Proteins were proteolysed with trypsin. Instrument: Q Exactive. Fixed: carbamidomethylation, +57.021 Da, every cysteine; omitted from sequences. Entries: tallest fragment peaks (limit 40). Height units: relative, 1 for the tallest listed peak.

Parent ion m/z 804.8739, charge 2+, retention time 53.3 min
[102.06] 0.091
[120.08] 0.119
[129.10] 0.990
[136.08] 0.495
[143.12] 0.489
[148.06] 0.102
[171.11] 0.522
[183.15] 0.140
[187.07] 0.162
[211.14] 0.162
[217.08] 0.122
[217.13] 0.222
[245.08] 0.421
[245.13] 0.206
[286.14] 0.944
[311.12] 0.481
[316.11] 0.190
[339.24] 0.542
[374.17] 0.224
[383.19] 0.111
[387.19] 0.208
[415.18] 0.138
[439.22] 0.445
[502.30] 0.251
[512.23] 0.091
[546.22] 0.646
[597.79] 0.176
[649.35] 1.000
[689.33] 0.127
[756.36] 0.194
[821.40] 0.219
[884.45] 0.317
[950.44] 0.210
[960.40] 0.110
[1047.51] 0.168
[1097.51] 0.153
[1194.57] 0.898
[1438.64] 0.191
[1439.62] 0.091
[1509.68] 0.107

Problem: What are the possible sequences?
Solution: VADEPFEGDPLKYE, 0.99

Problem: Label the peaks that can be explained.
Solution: imm. E 102.06, imm. F 120.08, imm. Y 136.08, a2 143.12, y1 148.06, b2 171.11, int(PL-CO) 183.15, int(AD) 187.07, int(PL) 211.14, int(DE-CO) 217.08, int(PF-CO) 217.13, int(DE) 245.08, int(PF) 245.13, b3 286.14, y2 311.12, int(ADE) 316.11, int(PLK) 339.24, int(EPF) 374.17, int(GDPL) 383.19, a4 387.19, b4 415.18, y3 439.22, int(PLKY) 502.30, b5 512.23, int(PFEGD) 546.22, y10²⁺ 597.79, y5 649.35, y7 821.40, y8 950.44, b9 960.40, y9 1097.51, y10 1194.57, y12 1438.64, y13 1509.68

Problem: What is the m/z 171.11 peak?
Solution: Assignment for m/z 171.11: b2, i.e. the first 2 residues (VA), charge 1+.

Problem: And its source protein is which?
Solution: Ferredoxin (BKP66_13965, A0A0D7XRP2), residues 69 to 82.